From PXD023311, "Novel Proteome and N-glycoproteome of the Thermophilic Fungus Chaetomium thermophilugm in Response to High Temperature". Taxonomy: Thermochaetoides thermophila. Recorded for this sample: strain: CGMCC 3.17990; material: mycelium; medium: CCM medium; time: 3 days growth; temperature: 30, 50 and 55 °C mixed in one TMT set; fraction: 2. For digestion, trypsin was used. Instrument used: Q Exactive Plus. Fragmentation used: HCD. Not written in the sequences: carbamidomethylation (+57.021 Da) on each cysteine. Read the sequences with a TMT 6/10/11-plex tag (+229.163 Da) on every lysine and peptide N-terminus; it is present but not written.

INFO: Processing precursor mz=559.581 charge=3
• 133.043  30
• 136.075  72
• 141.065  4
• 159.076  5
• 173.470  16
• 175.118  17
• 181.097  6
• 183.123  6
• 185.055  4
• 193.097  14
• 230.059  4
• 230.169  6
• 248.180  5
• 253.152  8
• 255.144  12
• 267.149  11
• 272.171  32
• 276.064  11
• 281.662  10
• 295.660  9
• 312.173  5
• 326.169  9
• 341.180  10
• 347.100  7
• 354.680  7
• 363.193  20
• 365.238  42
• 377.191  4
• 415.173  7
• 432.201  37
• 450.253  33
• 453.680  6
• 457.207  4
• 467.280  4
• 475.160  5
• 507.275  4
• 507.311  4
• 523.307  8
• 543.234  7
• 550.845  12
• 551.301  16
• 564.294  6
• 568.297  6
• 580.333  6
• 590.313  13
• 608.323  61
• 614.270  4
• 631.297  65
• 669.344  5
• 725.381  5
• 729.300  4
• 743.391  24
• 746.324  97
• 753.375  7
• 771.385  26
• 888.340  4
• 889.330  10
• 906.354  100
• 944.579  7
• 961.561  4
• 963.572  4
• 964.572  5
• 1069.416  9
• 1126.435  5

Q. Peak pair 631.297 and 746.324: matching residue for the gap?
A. It works out to 115.027, which fits aspartate (D) (residue mass 115.027).

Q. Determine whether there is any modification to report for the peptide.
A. No, nothing to report.

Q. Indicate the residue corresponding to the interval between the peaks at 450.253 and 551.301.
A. Delta = 101.048; match: threonine (T) (residue mass 101.048).

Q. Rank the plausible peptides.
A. YGTGYCDAQCPR
Confidence: confident
Also possible: -

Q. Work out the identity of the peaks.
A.
- 175.118: y1+
- 272.171: y2+
- 432.201: y3+
- 631.297: y5+
- 746.324: y6+
- 906.354: y7+
- 453.680: y7++
- 1069.416: y8+
- 1126.435: y9+
- 450.253: b2+
- 551.301: b3+
- 608.323: b4+
- 771.385: b5+
- 255.144: y2-NH3+
- 415.173: y3-NH3+
- 543.234: y4-NH3+
- 614.270: y5-NH3+
- 729.300: y6-NH3+
- 888.340: y7-H2O+
- 889.330: y7-NH3+
- 590.313: b4-H2O+
- 753.375: b5-H2O+
- 365.238: a1+
- 523.307: a3+
- 743.391: a5+
- 141.065: internal-GT-H2O
- 159.076: internal-GT
- 276.064: internal-CD
- 347.100: internal-CDA
- 475.160: internal-CDAQ
- 133.043: imm C(cam)
- 136.075: imm Y
- 230.169: cleaved tag

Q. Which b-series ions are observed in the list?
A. b2, b3, b4 and b5.

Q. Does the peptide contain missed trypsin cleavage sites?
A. Missed cleavages: none.

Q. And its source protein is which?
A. Glucanase (CTHT_0031000, G0S477, Chaetomium thermophilum), residues 186 to 197.